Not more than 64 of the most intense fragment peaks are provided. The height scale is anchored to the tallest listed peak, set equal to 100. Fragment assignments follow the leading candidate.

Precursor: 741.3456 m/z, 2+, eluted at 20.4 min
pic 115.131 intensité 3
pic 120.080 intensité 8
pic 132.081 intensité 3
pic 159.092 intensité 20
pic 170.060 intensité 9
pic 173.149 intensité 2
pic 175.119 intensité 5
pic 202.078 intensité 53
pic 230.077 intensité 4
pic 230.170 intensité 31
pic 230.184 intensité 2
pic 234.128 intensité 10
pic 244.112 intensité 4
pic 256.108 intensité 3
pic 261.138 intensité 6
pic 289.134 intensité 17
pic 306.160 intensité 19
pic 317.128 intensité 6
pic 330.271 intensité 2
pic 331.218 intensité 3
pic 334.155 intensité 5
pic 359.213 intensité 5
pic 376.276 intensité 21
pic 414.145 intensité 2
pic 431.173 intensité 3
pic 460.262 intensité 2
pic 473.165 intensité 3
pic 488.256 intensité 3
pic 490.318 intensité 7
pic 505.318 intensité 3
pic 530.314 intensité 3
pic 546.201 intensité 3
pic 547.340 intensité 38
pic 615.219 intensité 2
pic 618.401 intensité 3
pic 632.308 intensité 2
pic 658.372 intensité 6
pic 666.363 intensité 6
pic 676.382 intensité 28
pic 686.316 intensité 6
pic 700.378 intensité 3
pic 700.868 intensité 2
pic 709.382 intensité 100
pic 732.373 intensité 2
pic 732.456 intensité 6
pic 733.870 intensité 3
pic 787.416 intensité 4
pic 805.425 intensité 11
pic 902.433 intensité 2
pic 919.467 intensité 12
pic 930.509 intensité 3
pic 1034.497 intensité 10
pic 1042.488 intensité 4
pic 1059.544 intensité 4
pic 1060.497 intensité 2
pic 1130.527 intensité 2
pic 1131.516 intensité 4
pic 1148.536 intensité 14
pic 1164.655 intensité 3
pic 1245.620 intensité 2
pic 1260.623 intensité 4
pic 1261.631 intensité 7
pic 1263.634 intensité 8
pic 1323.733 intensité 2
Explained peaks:
ion	m/z
y3	547.340
cleaved tag	230.170
y4	676.382
y1	376.276
imm W	159.092
a2	306.160
y8	1148.536
y6	919.467
y5	805.425
y7	1034.497
imm F	120.080
y2	490.318
y4-H2O	658.372
b2	334.155
y5-H2O	787.416
y8-NH3	1131.516
y3-NH3	530.314
b3-NH3	431.173
int(NDNE)	473.165
b4-NH3	546.201
y8-H2O	1130.527
y6-NH3	902.433
Best match: WFNDNEEGNK(tmt) - 0.99
Mods: a TMT 6/10/11-plex tag on K10 | Chemical formula: C62[13C]4H93N16[15N]O22 | Theoretical neutral mass: 1480.6786 Da | Mass error: -1.3 ppm | Explained intensity: 44% | Bonds covered: 8 of 9 | Observed mass: 1480.677 Da | Residues the ladder does not order: W1-F2

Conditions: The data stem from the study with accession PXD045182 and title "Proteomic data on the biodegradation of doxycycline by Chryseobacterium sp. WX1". Sample species: Chryseobacterium sp. P567. Conditions of this sample: strain: WX1; material: cells; time: 24 h; medium: doxycycline degradation medium. Digestion protease: trypsin. Run on Orbitrap Exploris 480, fragmented with HCD.